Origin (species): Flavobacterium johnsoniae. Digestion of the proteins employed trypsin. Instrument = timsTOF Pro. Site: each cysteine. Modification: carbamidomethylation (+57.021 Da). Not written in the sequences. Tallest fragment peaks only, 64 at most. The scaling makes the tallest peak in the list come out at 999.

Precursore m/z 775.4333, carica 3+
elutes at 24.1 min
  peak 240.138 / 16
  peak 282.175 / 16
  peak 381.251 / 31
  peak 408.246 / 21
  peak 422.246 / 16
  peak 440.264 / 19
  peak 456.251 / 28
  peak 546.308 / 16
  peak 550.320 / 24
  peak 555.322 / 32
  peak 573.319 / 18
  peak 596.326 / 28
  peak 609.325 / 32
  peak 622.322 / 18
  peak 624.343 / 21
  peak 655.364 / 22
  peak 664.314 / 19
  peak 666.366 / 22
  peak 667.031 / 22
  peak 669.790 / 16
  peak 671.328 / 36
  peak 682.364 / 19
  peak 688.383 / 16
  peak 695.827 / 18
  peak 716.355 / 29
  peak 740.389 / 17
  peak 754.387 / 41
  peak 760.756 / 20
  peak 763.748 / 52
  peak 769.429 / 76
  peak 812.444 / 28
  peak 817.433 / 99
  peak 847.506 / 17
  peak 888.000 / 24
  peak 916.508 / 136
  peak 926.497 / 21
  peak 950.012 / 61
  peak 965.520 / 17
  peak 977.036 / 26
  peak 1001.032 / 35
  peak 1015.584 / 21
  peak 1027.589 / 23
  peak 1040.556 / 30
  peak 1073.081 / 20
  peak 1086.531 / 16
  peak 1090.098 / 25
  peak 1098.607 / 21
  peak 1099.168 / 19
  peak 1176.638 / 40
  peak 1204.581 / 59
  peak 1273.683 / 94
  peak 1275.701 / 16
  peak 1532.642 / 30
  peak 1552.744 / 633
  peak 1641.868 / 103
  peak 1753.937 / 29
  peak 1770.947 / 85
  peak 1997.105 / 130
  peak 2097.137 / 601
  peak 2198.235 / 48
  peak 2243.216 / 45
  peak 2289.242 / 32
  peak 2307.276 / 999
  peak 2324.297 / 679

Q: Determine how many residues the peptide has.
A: It has 21 residues.

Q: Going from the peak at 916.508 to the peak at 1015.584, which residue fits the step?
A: Between the peaks lies a gap of 99.076, matching valine (V), for which the residue mass is 99.068.

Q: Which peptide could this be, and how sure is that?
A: {"QVVVEKPVNNTTVVNDKDVVK": "99%"}

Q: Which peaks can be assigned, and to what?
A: 2097.137 y19, 916.508 y8, 1641.868 y15, 817.433 y7, 769.429 parent-18^3, 950.012 y17^2, 555.322 b5, 1040.556 y19-17^2, 596.326 b11-17^2, 812.444 y15-18^2, 1090.098 y20-17^2, 666.366 y12^2, 655.364 b12^2, 1098.607 y20^2, 1015.584 y9, 440.264 b8^2

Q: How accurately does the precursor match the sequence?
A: The m/z calculates to 775.4322, so the error is +1.4 ppm.